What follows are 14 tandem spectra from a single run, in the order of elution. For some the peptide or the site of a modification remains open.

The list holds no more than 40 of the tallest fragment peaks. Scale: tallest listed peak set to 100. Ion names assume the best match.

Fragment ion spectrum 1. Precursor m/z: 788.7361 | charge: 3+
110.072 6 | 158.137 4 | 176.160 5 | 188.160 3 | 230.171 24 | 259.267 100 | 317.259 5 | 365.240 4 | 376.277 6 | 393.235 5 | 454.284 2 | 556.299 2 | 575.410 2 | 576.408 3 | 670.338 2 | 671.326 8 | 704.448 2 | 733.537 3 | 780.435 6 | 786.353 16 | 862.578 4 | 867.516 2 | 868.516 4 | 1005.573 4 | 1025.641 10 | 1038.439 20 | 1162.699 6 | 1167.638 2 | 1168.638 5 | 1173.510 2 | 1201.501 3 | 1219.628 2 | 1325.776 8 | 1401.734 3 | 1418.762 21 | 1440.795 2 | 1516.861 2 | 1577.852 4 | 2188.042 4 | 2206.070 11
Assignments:
* 110.07 = immonium H
* 230.17 = tag ion
* 365.24 = a1
* 376.28 = y1
* 393.24 = b1
* 556.30 = b2
* 671.33 = b3
* 733.54 = y2
* 786.35 = b4
* 862.58 = y3
* 1025.64 = y4
* 1038.44 = b6
* 1162.70 = y5
* 1173.51 = a7
* 1201.50 = b7
* 1325.78 = y6
* 1440.80 = y7
* 1577.85 = y8
Proposed sequence: [+229.1629]-YYDDHDYHYEK[+229.1629]K[+229.1629] as its M+1 isotope, probability 99%
Monoisotopic mass: 2362.1838 Da; Explained intensity: 40%; Protein's organism: Bacillus subtilis

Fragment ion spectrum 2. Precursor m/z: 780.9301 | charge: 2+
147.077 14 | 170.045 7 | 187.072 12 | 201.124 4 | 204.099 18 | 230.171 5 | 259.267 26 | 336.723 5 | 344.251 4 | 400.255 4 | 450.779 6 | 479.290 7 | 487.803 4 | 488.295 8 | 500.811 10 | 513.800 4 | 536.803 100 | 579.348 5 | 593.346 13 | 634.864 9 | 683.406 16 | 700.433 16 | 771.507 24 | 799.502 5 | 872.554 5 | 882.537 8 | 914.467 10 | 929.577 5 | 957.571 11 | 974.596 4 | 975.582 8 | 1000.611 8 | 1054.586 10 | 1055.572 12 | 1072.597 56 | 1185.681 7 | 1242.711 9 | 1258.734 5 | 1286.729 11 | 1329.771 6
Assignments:
* 147.08 = y1
* 187.07 = y2-NH3
* 201.12 = int. VT
* 204.10 = y2
* 230.17 = tag ion
* 450.78 = b6^2
* 479.29 = b7^2
* 536.80 = b8^2
* 593.35 = b9^2
* 634.86 = b10-H2O^2
* 683.41 = b4-NH3
* 700.43 = b4
* 771.51 = a5
* 799.50 = b5
* 882.54 = b6-H2O
* 929.58 = a7
* 957.57 = b7
* 1054.59 = b8-H2O
* 1055.57 = b8-NH3
* 1072.60 = b8
* 1185.68 = b9
* 1258.73 = a10
* 1286.73 = b10
Proposed sequence: [+229.1629]-RVSQVTGN[+0.9840]LTAGQ, probability 99%
Monoisotopic mass: 1559.8470 Da; Precursor error: -0.9 ppm; Explained intensity: 75%; Protein's organism: Bacillus subtilis

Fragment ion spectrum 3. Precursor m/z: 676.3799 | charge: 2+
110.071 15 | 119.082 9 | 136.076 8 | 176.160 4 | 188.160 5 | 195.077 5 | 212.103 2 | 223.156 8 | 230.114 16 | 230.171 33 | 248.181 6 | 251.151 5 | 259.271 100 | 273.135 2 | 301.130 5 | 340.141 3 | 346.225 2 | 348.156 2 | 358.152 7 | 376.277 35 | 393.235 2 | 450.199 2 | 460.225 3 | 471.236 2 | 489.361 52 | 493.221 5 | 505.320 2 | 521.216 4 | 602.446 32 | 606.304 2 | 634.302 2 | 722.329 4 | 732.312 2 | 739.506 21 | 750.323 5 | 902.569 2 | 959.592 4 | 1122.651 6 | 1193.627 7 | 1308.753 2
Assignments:
* 110.07 = immonium H
* 136.08 = immonium Y
* 212.10 = b2-H2O
* 223.16 = int. HI-CO
* 230.11 = b2
* 230.17 = tag ion
* 251.15 = int. HI
* 273.14 = int. YH-CO
* 301.13 = int. YH
* 358.15 = int. GYH
* 376.28 = y1
* 450.20 = b4
* 471.24 = int. GYHI
* 489.36 = y2
* 521.22 = int. YGYH
* 602.45 = y3
* 722.33 = a6
* 732.31 = b6-H2O
* 739.51 = y4
* 750.32 = b6
* 902.57 = y5
* 959.59 = y6
* 1122.65 = y7
Proposed sequence: TQYGYHIIK[+229.1629], probability 99%
Monoisotopic mass: 1350.7499 Da; Precursor error: -3.4 ppm; Explained intensity: 62%; Protein's organism: Bacillus subtilis

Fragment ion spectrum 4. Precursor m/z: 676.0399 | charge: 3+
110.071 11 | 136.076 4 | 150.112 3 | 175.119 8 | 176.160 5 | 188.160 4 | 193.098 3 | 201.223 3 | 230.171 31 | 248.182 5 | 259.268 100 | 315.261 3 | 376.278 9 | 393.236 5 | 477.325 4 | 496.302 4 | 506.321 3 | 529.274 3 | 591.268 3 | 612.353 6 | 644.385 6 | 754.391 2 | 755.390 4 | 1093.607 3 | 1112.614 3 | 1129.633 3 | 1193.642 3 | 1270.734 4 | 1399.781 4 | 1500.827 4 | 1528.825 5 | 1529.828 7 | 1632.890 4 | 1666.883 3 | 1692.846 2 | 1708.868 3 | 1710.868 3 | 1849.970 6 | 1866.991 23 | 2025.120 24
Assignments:
* 110.07 = immonium H
* 136.08 = immonium Y
* 175.12 = y1
* 230.17 = tag ion
* 393.24 = b1
* 496.30 = y4
* 506.32 = b2
* 754.39 = y6
* 755.39 = y6 13C
Proposed sequence: [+229.1629]-YIYQK[+229.1629]DEEHALR as its M+3 isotope, probability 55% / [+229.1629]-YIYQ[+0.9840]K[+229.1629]DEEHALR as its M+2 isotope, probability 20% / another sequence or form, probability 25%
Deamidation and a 13C precursor both add about 1 Da.

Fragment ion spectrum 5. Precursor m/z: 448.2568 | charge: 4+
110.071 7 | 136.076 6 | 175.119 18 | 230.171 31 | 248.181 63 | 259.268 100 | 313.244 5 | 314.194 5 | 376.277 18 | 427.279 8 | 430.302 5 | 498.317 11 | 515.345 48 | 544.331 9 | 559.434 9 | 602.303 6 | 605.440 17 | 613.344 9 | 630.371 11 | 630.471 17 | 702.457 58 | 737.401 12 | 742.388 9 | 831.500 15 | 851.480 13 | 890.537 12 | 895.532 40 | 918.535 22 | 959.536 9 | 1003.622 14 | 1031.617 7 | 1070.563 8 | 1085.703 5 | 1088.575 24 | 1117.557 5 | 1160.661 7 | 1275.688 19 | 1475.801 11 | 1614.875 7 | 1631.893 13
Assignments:
* 175.12 = y1
* 230.17 = tag ion
* 314.19 = y2-NH3
* 427.28 = y3-NH3
* 498.32 = y4-NH3
* 515.35 = y4
* 559.43 = a1
* 602.30 = y10^2
* 613.34 = y5-NH3
* 630.37 = y5
* 702.46 = b2
* 742.39 = y6-NH3
* 831.50 = b3
* 890.54 = a4
* 918.54 = b4
* 959.54 = y8
* 1003.62 = a5
* 1031.62 = b5
* 1070.56 = y9-H2O
* 1088.58 = y9
* 1160.66 = b6
* 1275.69 = b7
Proposed sequence: [+229.1629]-K[+229.1629]N[+0.9840]ESLEDALRR, probability 99%
Monoisotopic mass: 1789.0100 Da; Precursor error: -6.6 ppm; Explained intensity: 50%; Protein's organism: Bacillus subtilis

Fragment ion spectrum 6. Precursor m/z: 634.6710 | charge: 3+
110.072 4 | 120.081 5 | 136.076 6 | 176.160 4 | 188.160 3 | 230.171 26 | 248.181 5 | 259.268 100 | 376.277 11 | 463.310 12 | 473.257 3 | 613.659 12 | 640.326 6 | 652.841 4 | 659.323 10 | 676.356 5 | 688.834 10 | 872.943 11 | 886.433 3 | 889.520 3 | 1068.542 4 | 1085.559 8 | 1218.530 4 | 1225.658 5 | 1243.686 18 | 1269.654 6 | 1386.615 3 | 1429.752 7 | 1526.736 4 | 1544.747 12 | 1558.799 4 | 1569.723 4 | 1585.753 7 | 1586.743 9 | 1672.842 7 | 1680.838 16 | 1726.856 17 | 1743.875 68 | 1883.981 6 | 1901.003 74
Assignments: -
Proposed sequence: no confident match

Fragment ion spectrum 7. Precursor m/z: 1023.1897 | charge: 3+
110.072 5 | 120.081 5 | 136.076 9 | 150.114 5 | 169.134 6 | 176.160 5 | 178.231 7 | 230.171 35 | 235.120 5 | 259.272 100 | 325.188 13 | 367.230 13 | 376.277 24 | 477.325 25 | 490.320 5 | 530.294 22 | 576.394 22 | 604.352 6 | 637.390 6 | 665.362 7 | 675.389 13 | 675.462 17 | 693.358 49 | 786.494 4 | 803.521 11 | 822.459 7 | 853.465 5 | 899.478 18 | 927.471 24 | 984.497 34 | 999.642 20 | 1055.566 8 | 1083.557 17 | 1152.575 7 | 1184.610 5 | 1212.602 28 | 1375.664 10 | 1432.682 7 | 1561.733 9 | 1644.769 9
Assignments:
* 110.07 = immonium H
* 120.08 = immonium F
* 136.08 = immonium Y
* 230.17 = tag ion
* 235.12 = int. PH
* 325.19 = int. PVQ
* 367.23 = b1
* 376.28 = y1
* 477.33 = y2
* 530.29 = b2
* 576.39 = y3
* 665.36 = a3
* 675.46 = y4
* 693.36 = b3
* 786.49 = y5-NH3
* 803.52 = y5
* 899.48 = a5
* 927.47 = b5
* 984.50 = b6
* 999.64 = y7
* 1055.57 = a7
* 1083.56 = b7
* 1184.61 = a8
* 1212.60 = b8
* 1375.66 = b9
* 1432.68 = b10
* 1561.73 = b11
* 1644.77 = b12-H2O
Proposed sequence: [+229.1629]-HYYPHGVEYGETEEFPVQVVTK[+229.1629] as its M+1 isotope, probability 99%
Monoisotopic mass: 3065.5540 Da; Explained intensity: 72%; Protein's organism: Bacillus subtilis

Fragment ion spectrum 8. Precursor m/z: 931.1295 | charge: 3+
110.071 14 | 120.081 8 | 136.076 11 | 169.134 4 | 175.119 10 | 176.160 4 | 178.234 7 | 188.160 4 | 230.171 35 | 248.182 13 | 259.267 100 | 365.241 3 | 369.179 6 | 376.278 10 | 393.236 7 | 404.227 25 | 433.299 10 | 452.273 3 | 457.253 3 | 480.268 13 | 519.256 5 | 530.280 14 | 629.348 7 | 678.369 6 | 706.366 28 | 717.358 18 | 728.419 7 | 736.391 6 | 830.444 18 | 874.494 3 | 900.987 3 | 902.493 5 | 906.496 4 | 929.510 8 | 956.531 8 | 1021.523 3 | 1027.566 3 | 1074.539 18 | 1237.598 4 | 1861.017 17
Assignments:
* 110.07 = immonium H
* 120.08 = immonium F
* 136.08 = immonium Y
* 175.12 = y1
* 230.17 = tag ion
* 365.24 = a1
* 369.18 = int. PVGD
* 393.24 = b1
* 404.23 = y4
* 452.27 = a2
* 480.27 = b2
* 519.26 = y5
* 678.37 = a4
* 706.37 = b4
* 717.36 = y7
* 830.44 = y8
* 874.49 = a6
* 902.49 = b6
* 929.51 = y9
* 1074.54 = b8
* 1237.60 = b9
Proposed sequence: [+229.1629]-YSPEPVGDYFAGPNHVLPTN[+0.9840]GTAR as its M+2 isotope, probability 90%
Monoisotopic mass: 2788.3659 Da; Explained intensity: 52%; Protein's organism: Bacillus subtilis

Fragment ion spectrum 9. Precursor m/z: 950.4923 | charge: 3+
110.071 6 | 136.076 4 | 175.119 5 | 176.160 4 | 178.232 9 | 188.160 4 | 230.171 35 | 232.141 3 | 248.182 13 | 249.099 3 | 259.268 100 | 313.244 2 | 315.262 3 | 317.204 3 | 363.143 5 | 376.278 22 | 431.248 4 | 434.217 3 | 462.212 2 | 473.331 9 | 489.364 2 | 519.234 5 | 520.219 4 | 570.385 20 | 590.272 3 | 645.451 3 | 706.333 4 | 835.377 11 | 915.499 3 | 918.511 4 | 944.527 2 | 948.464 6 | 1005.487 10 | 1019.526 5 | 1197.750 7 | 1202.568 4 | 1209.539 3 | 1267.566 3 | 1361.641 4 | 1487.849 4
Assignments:
* 230.17 = tag ion
* 317.20 = b1
* 376.28 = y1
* 473.33 = y2
* 570.39 = y3
* 706.33 = b4
* 835.38 = b5
* 944.53 = y7
* 948.46 = b6
* 1005.49 = b7
* 1202.57 = b10-CH4SO
* 1209.54 = b9
* 1361.64 = b11-H2O
Proposed sequence: [+229.1629]-SEMEELGM[+15.9949]GGILAVNQGSTEPPK[+229.1629] as its M+1 isotope, probability 85% / another sequence or form, probability 15%
Monoisotopic mass: 2847.4400 Da; Explained intensity: 39%; Protein's organism: Bacillus subtilis

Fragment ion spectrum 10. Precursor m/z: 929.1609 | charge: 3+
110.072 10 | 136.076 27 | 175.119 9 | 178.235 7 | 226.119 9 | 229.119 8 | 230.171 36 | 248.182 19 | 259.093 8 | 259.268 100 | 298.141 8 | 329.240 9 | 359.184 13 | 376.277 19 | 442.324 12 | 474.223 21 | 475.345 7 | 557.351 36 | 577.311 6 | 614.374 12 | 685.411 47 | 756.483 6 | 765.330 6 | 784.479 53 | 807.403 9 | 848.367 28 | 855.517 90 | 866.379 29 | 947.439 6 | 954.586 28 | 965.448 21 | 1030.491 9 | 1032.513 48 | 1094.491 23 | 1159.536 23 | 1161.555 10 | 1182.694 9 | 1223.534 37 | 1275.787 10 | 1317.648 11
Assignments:
* 175.12 = y1
* 226.12 = int. PQ
* 229.12 = int. LD
* 230.17 = tag ion
* 329.24 = b1
* 359.18 = y2-H2O
* 442.32 = b2
* 557.35 = b3
* 577.31 = y4
* 614.37 = b4
* 685.41 = b5
* 756.48 = a6
* 784.48 = b6
* 807.40 = y6
* 855.52 = b7
* 954.59 = b8
* 1032.51 = y8
* 1161.56 = y9
* 1182.69 = b10
* 1317.65 = y11
Proposed sequence: [+229.1629]-VLDGAVAVLDAQSGVEPQTETVW[+15.9949]R, probability 70% / another sequence or form, probability 30%

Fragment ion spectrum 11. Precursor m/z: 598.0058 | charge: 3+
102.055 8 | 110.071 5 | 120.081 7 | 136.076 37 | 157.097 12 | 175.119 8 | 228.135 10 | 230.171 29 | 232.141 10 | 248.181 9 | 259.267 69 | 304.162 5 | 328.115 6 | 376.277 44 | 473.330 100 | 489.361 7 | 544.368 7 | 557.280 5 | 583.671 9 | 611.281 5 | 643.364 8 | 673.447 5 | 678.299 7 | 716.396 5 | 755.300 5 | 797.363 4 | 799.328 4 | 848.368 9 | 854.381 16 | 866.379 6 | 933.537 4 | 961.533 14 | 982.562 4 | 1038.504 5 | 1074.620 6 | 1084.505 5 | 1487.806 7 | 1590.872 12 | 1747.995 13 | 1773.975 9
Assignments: -
Proposed sequence: unassigned

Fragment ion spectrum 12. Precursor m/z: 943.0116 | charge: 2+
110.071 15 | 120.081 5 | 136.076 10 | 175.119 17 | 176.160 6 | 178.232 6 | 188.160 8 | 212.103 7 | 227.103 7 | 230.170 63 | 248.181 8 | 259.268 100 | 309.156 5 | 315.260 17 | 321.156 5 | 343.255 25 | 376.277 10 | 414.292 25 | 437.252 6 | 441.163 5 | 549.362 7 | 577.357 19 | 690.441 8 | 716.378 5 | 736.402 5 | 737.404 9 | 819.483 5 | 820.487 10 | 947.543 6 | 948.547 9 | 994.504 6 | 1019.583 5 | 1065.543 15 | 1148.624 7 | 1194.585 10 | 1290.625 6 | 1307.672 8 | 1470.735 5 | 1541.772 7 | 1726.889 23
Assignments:
* 136.08 = immonium Y
* 175.12 = y1
* 230.17 = tag ion
* 315.26 = a1
* 321.16 = y2-NH3
* 343.26 = b1
* 414.29 = b2
* 437.25 = y3
* 549.36 = a3
* 577.36 = b3
* 690.44 = b4
* 736.40 = y6
* 737.40 = y6 13C
* 819.48 = b5
* 820.49 = b5 13C
* 947.54 = b7
* 948.55 = b7 13C
Proposed sequence: [+229.1629]-LAYIEAGAELGEVYR as its M+2 isotope, probability 99%
Monoisotopic mass: 1882.0039 Da; Explained intensity: 47%; Protein's organism: Bacillus subtilis

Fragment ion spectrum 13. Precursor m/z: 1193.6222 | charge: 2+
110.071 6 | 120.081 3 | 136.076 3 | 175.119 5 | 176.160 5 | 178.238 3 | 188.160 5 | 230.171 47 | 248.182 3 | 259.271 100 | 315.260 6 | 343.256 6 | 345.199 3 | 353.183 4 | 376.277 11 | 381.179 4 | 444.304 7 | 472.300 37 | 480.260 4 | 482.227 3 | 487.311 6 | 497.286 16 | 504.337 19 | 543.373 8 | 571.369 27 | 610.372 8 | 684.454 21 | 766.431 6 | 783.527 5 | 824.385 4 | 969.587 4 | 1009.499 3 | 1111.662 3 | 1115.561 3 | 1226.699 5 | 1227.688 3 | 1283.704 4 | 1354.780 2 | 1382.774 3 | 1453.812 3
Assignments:
* 120.08 = immonium F
* 230.17 = tag ion
* 315.26 = a1
* 343.26 = b1
* 376.28 = y1
* 444.30 = a2
* 472.30 = b2
* 487.31 = y2-NH3
* 504.34 = y2
* 543.37 = a3
* 571.37 = b3
* 684.45 = b4
* 766.43 = y4
* 783.53 = b5
* 969.59 = b7
* 1115.56 = y7
Proposed sequence: [+229.1629]-LEVIVADEGDSFDFDQK[+229.1629] as its M+1 isotope, probability 99%
Monoisotopic mass: 2384.2153 Da; Explained intensity: 52%; Protein's organism: Bacillus subtilis

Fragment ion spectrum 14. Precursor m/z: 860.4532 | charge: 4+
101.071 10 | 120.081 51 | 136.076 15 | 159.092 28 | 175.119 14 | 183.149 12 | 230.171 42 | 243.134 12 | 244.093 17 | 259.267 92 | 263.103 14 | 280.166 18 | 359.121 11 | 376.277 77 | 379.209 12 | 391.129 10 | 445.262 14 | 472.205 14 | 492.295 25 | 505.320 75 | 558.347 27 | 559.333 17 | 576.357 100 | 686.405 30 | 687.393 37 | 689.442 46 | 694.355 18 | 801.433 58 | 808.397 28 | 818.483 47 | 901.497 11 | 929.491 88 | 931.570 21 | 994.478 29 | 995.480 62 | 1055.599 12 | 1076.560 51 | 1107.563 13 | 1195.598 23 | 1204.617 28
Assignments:
* 101.07 = immonium Q
* 120.08 = immonium F
* 230.17 = tag ion
* 243.13 = int. EL
* 244.09 = int. QN[+0.9840]
* 263.10 = int. FD
* 280.17 = y3-NH3^2
* 359.12 = int. DDQ
* 376.28 = y1
* 445.26 = b2
* 472.21 = int. QIDD
* 505.32 = y2
* 558.35 = b3
* 559.33 = y3-NH3
* 576.36 = y3
* 686.41 = b4
* 689.44 = y4
* 801.43 = b5
* 818.48 = y5
* 901.50 = a6
* 929.49 = b6
* 931.57 = y6
* 1076.56 = b7
* 1204.62 = b8
Proposed sequence: [+229.1629]-NTLQN[+0.9840]QFQSQIDDQIFDELLELAEK[+229.1629], probability 75% / [+229.1629]-NTLQ[+0.9840]NQFQSQIDDQIFDELLELAEK[+229.1629], probability 20%
Same sequence; the site is what is uncertain.
Protein's organism: Bacillus subtilis

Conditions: Sample origin: Bacillus subtilis PY79. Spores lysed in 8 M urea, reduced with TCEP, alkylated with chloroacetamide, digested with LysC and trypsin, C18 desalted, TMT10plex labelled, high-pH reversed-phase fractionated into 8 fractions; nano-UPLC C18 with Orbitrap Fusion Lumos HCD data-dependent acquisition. Conditions of this sample: strain: PY79; material: mature spores; extract: high pH reversed-phase peptide fraction; fraction: 3. Proteolysis was carried out with trypsin.